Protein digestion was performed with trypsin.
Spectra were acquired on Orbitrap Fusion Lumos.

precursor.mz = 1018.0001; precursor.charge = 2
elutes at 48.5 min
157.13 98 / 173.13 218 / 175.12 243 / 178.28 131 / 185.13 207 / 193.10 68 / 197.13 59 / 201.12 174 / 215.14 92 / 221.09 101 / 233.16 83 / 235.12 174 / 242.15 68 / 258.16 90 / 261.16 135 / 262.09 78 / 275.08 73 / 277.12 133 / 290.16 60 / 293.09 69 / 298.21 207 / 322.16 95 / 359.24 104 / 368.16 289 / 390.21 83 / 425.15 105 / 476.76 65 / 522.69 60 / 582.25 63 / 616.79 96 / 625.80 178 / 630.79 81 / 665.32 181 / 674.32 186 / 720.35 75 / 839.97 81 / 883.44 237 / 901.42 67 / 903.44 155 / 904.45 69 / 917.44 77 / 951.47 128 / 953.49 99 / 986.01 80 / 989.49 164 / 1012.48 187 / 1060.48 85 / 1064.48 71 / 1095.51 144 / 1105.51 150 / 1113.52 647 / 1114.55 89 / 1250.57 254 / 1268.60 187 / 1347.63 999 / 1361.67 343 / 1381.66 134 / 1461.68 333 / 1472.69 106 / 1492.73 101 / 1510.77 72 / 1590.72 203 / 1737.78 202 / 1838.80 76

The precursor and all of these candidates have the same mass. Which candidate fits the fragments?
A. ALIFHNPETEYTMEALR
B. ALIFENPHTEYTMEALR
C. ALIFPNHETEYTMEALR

B fits best. Matched ions (b and y): 9 for A, 13 for B and 9 for C.

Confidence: 99%
Fragment ions: 157.13 = a2; 175.12 = y1; 185.13 = b2; 233.16 = IF-CO internal; 235.12 = PH internal; 261.16 = IF internal; 277.12 = FE internal; 298.21 = b3; 359.24 = y3; 616.79 = y10-H2O++; 625.80 = y10++; 665.32 = y11-H2O++; 674.32 = y11++; 883.44 = y7; 917.44 = y15-NH3++; 1012.48 = y8; 1095.51 = y9-H2O; 1113.52 = y9; 1347.63 = y11; 1461.68 = y12; 1590.72 = y13; 1737.78 = y14